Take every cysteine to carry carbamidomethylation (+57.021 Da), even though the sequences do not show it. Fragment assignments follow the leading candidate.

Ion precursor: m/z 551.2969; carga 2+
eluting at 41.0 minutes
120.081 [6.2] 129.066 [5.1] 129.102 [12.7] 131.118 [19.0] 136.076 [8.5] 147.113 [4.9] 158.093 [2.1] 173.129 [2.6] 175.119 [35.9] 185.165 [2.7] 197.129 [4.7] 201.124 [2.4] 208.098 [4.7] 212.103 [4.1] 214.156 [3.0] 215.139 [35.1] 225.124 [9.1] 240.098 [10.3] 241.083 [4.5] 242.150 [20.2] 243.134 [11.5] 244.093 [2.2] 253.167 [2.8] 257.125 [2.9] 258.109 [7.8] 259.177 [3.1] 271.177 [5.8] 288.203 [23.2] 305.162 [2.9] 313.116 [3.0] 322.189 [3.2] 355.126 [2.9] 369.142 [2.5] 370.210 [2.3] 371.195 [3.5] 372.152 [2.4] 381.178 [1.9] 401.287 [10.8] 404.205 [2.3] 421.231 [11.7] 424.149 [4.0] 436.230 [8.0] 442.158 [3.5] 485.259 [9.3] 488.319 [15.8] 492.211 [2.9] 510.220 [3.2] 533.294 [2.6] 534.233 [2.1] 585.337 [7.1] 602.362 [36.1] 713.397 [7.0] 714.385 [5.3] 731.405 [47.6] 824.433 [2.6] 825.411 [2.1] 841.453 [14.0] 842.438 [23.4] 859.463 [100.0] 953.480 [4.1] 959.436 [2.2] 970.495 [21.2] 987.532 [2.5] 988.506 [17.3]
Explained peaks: 859.463 y7+; 731.405 y6+; 602.362 y5+; 175.119 y1+; 215.139 a2+; 842.438 y7-NH3+; 288.203 y2+; 970.495 y8-H2O+; 988.506 y8+; 488.319 y4+; 841.453 y7-H2O+; 421.231 y7-H2O++; 243.134 b2+; 401.287 y3+; 225.124 b2-H2O+; 258.109 int. Q(+0.98)Q; 585.337 y5-NH3+; 713.397 y6-H2O+; 271.177 y2-NH3+; 714.385 y6-NH3+; 371.195 b3+; 173.129 int. SI-CO; 201.124 int. SI; 372.152 int. QEN; 244.093 int. EN; 158.093 y1-NH3+
Best candidate: LQ(+0.98)QENSILR
Estimated probability: 95%
Modified residues: deamidation on Q2 | Calculated monoisotopic mass: 1100.5826 Da | Cleavages seen: 8 of 8 | Order not shown by the fragments: none

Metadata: Sample: Homo sapiens. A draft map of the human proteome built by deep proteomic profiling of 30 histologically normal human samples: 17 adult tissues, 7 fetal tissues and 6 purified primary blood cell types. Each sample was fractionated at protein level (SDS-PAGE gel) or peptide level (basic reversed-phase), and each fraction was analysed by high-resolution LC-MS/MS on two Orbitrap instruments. Recorded for this sample: clinical group: histologically normal; time: fetal; material: liver; extract: basic reversed-phase peptide fractionation; method: basic reversed-phase fractionation, LTQ Orbitrap Elite; fraction: 18. Digestion: trypsin. The method of fragmentation was HCD.